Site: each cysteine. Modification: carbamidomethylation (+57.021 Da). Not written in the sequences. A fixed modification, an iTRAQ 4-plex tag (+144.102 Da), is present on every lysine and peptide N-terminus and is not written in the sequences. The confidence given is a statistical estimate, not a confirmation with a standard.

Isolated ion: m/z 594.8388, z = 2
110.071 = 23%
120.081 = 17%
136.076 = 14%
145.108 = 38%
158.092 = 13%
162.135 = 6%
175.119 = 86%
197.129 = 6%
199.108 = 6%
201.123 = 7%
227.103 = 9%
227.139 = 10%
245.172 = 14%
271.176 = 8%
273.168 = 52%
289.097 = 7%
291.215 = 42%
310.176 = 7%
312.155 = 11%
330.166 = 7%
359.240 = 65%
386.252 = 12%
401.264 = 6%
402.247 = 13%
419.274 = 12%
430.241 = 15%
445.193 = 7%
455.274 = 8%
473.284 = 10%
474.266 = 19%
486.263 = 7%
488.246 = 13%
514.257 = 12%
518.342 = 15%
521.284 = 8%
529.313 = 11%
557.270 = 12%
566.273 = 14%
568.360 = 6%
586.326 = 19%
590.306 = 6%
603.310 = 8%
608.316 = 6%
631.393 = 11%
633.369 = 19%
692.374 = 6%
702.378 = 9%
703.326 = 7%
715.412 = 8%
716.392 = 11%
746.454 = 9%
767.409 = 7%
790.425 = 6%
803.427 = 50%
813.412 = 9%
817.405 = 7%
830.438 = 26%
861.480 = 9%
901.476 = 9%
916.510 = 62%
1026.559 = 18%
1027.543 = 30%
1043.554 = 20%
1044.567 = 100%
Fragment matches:
m/z 175.12: y_1
m/z 359.24: y_3
m/z 474.27: y_4
m/z 603.31: y_5
m/z 716.39: y_6
m/z 803.43: y_7
m/z 916.51: y_8
m/z 273.17: b_1
m/z 386.25: b_2
m/z 473.28: b_3
m/z 715.41: b_5
m/z 830.44: b_6
m/z 901.48: b_7
m/z 158.09: y_1-NH3
m/z 271.18: y_2-NH3
m/z 455.27: b_3-H2O
m/z 568.36: b_4-H2O
m/z 813.41: b_6-NH3
m/z 245.17: a_1
m/z 586.33: p-NH3^2+
m/z 201.12: internal-IS
m/z 312.16: internal-SLE-H2O
m/z 330.17: internal-SLE
m/z 445.19: internal-SLED
m/z 145.11: whole tag
Putative IDs:
1) QISLEDALR - 0.99
Modifications: only the fixed ones | Error: -0.1 ppm | Bonds covered: 8 of 8 | Taxon: Mus musculus | Observed mass: 1187.663 Da

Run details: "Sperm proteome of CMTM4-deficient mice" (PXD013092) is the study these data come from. Organism: Mus musculus. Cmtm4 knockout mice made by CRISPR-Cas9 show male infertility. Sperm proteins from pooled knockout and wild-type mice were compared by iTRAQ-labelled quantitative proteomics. The sample: material: sperm; itraq mix: Cmtm4 knockout and wild type. The peptides come from proteins digested with trypsin. Instrument of acquisition: Q Exactive.